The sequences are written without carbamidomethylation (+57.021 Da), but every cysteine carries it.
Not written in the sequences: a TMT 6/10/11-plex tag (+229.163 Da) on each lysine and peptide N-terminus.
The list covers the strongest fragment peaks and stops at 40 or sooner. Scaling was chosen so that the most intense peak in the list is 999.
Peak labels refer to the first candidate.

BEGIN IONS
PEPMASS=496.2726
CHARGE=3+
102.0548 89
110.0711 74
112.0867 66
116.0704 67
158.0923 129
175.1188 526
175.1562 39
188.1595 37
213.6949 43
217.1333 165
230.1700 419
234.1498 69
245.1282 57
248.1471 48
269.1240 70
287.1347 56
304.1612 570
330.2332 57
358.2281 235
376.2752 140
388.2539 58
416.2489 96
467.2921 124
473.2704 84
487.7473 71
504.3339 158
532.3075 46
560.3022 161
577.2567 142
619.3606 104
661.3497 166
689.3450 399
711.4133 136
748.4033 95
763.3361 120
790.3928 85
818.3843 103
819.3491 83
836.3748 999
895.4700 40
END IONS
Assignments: 102.05 imm(E), 110.07 imm(H), 230.17 intact tag, 248.15 b2 2+, 330.23 a1, 358.23 b1, 376.28 y1, 467.29 a2, 504.33 y3, 619.36 y4, 748.40 y5, 895.47 y6
Call: QHPFEDGAK, very strong, 99%
Formula: C61[13C]8H105N15[15N]2O19; Matched intensity: 25%; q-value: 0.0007; From protein: Cyclin-G-associated kinase (GAK, O14976); Location: 260-268; Protein's organism: Homo sapiens; Measured neutral mass: 1485.796 Da

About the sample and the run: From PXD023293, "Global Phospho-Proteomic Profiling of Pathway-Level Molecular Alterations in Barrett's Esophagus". Organism(s): Homo sapiens. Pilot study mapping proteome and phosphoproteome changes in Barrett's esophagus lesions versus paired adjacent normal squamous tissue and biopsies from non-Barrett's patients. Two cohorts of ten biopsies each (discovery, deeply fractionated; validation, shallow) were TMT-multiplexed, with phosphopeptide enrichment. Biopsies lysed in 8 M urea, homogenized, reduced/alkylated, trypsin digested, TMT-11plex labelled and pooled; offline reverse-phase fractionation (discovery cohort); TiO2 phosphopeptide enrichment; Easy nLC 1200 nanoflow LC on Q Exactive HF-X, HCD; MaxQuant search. Proteins were proteolysed with trypsin. Note that the instrument was Q Exactive HF-X. Processing: isotope clusters collapsed and converted to charge 1; other peaks left as measured.